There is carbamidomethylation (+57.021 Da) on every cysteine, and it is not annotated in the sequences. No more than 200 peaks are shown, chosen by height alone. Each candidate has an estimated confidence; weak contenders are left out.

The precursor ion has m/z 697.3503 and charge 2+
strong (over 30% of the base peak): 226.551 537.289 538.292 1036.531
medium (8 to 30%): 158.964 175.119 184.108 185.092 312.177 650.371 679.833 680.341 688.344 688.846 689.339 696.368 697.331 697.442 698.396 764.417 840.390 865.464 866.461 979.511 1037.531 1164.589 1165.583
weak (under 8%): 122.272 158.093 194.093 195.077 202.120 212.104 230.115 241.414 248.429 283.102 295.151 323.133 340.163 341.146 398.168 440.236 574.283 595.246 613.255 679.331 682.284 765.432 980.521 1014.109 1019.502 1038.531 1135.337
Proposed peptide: QTQGNTNIPQHR, secure
Modified residues: none
Formula: C56H92N22O20
Cleavages seen: 10 of 11
Protein match: Enoyl reductase (ER) domain-containing protein (FOMPIDRAFT_1023738, S8FFX6)
Location: 277-288
Neutral mass: 1392.686 Da
Residues the ladder does not order: Q1-T2
Labelled peaks: 175.119 -> y1 +R; 312.177 -> y2 +H; 440.236 -> y3 +Q; 537.289 -> y4 +P; 650.371 -> y5 +I; 764.417 -> y6 +N; 865.464 -> y7 +T; 979.511 -> y8 +N; 1036.531 -> y9 +G; 1164.589 -> y10 +Q; 230.115 -> b2 +QT; 158.093 -> y1-NH3; 295.151 -> y2-NH3; 1019.502 -> y9-NH3; 574.283 -> y10-NH3 2+; 212.104 -> b2-H2O; 340.163 -> b3-H2O; 341.146 -> b3-NH3; 398.168 -> b4-NH3; 613.255 -> b6-NH3; 840.390 -> b8-NH3; 202.120 -> a2; 688.344 -> precursor-H2O 2+; 538.292 -> y4 isotope; 688.846 -> precursor-H2O 2+ isotope; 866.461 -> y7 isotope; 980.521 -> y8 isotope; 1037.531 -> y9 isotope; 1038.531 -> y9 2nd isotope; 1165.583 -> y10 isotope

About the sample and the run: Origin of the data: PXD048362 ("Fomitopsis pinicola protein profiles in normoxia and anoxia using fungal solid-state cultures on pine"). The material is from Fomitopsis pinicola. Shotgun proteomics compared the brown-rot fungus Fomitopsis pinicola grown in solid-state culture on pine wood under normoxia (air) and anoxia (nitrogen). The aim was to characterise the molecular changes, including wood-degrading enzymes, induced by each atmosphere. Digestion protease: trypsin. Acquisition was done on Orbitrap Exploris 480.